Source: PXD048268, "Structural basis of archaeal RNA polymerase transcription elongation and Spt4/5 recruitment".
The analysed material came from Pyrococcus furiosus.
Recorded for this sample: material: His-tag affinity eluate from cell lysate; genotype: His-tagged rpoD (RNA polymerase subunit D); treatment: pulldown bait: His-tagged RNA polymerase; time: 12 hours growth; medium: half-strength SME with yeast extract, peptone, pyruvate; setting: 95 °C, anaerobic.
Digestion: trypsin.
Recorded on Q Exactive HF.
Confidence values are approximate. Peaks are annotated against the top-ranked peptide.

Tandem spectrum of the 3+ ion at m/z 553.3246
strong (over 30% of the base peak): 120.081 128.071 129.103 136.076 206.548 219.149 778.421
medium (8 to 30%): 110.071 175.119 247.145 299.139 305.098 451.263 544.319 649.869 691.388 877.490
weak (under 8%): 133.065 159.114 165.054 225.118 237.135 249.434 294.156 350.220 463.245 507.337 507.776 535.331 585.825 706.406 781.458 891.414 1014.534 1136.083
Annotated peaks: immonium F 120.081; y7 778.421; a2 219.149; immonium H 110.071; b2 247.145; y8 877.490; y12^2 649.869; y1 175.119; y5 544.319; y6 691.388; internal GVH 294.156; y9^2 507.776; y13^2 706.406; y9 1014.534; y11^2 585.825; internal VH 237.135
Potential peptides:
* FVLKGVHVSFANALR | 99%
Modified residues: none
Theoretical neutral mass: 1656.9464 Da
Precursor error: +3.4 ppm
Bond coverage: 9 of 14
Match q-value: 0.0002
Protein: DNA-directed RNA polymerase subunit Rpo3 (rpo3, Q8U0E4)
Protein positions: 18-32